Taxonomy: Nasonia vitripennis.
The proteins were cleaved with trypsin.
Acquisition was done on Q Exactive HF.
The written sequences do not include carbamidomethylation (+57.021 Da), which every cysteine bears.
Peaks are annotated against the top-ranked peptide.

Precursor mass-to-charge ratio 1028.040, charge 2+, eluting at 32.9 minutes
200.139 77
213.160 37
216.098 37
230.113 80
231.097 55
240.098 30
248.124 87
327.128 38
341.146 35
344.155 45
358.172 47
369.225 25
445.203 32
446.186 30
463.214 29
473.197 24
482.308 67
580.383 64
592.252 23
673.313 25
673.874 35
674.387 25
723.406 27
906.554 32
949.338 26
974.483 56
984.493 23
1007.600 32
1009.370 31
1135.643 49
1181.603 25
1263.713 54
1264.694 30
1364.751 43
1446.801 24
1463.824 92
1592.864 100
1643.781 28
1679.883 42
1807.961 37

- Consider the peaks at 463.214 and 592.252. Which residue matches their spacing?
  Gap: 129.038 | Match: glutamate (E) | Residue mass: 129.043

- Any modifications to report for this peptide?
  No, none.

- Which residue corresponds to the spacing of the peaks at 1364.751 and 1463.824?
  Gap of 99.073 observed, consistent with residue mass 99.068 for valine (V).

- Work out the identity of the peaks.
  200.139 [int AK] | 213.160 [b2] | 216.098 [int SQ] | 230.113 [y2-H2O] | 231.097 [y2-NH3] | 248.124 [y2] | 344.155 [int SQQ] | 358.172 [y3-H2O] | 445.203 [y4-H2O] | 446.186 [y4-NH3] | 463.214 [y4] | 473.197 [int ESQQ] | 580.383 [b6] | 592.252 [y5] | 673.313 [y6-H2O] | 673.874 [b14-H2O^2] | 723.406 [b15-H2O^2] | 906.554 [b10] | 1007.600 [b11] | 1135.643 [b12] | 1263.713 [b13] | 1364.751 [b14] | 1446.801 [b15-NH3] | 1463.824 [b15] | 1592.864 [b16] | 1643.781 [y16] | 1679.883 [b17] | 1807.961 [b18]

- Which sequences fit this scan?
  VLAKPAPASATQQTVESQQT
How sure: almost certain
Could also be: none found

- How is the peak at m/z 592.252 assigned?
  That's y5 at m/z 592.252, in other words the last 5 residues (ESQQT), charge 1+.

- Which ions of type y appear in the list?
  y2, y4, y5 and y16.

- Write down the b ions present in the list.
  b2, b6, b10, b11, b12, b13, b14, b15, b16, b17 and b18.